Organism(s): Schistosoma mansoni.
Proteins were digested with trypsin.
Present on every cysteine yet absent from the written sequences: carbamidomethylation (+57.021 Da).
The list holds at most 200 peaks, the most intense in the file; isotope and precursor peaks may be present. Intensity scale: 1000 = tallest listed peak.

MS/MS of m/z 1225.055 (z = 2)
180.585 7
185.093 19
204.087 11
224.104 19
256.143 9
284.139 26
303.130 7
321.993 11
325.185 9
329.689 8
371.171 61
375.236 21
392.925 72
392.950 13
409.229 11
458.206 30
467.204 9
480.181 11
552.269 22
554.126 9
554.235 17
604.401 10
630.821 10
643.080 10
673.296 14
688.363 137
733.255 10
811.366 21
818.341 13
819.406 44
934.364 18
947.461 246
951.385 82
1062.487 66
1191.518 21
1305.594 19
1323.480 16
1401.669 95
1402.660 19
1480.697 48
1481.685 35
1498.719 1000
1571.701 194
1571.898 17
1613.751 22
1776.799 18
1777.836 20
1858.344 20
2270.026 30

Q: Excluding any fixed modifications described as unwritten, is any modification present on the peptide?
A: None to report.

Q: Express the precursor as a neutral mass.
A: In daltons, 2448.095, from (m/z − 1.00728) × 2.

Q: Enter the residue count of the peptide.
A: 22 residues long.

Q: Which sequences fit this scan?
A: SPWSNTYDPPLEDGAMPSESLR
Confidence: 0.99

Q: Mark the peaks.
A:
* 375.236 = y3 +SLR
* 688.363 = y6 +PSE
* 819.406 = y7 +M
* 947.461 = y9 +GA
* 1062.487 = y10 +D
* 1191.518 = y11 +E
* 1401.669 = y13 +PL
* 1498.719 = y14 +P
* 1613.751 = y15 +D
* 1776.799 = y16 +Y
* 185.093 = b2 +SP
* 371.171 = b3 +W
* 458.206 = b4 +S
* 673.296 = b6 +NT
* 951.385 = b8 +YD
* 1480.697 = y14-18
* 554.235 = b5-18
* 818.341 = b7-18
* 934.364 = b8-17
* 256.143 = internal PW-28
* 284.139 = internal PW
* 303.130 = internal SNT
* 552.269 = internal PPLED

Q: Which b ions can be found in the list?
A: b2, b3, b4, b6 and b8.

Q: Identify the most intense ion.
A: It is y14 at m/z 1498.719: the last 14 residues (PPLEDGAMPSESLR), charge 1+.